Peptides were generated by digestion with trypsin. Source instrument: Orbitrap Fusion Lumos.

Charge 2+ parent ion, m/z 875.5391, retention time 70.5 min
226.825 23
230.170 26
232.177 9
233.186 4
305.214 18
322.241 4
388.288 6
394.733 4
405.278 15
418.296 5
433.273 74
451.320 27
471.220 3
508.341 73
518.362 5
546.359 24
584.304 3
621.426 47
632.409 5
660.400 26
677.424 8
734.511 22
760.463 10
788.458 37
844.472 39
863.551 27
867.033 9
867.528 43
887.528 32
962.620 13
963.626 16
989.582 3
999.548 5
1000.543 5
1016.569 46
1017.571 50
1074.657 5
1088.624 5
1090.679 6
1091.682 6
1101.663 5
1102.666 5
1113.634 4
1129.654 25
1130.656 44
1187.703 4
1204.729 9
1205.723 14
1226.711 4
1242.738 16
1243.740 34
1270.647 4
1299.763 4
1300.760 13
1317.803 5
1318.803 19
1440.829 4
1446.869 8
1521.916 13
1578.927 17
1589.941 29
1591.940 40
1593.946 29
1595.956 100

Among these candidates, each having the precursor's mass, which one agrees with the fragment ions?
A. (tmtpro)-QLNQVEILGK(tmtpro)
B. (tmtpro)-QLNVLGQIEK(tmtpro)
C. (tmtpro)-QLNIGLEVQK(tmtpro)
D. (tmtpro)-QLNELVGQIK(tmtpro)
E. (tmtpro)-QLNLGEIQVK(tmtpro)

(tmtpro)-QLNQVEILGK(tmtpro), candidate A. b and y ions matched: 18 for A, 8 for B, 8 for C, 8 for D and 8 for E.

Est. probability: 0.99
Assigned peaks: 305.214: tag ion, 405.278: a1, 433.273: b1, 451.320: y1, 471.220: NQVE internal, 508.341: y2, 518.362: a2, 546.359: b2, 621.426: y3, 632.409: a3, 660.400: b3, 734.511: y4, 760.463: a4, 788.458: b4, 863.551: y5, 867.033: parent-NH3 2+, 887.528: b5, 962.620: y6, 963.626: y6 isotope, 999.548: b6-NH3, 1000.543: b6-NH3 isotope, 1016.569: b6, 1017.571: b6 isotope, 1090.679: y7, 1091.682: y7 isotope, 1101.663: a7, 1102.666: a7 isotope, 1129.654: b7, 1187.703: y8-NH3, 1204.729: y8, 1242.738: b8, 1299.763: b9, 1317.803: y9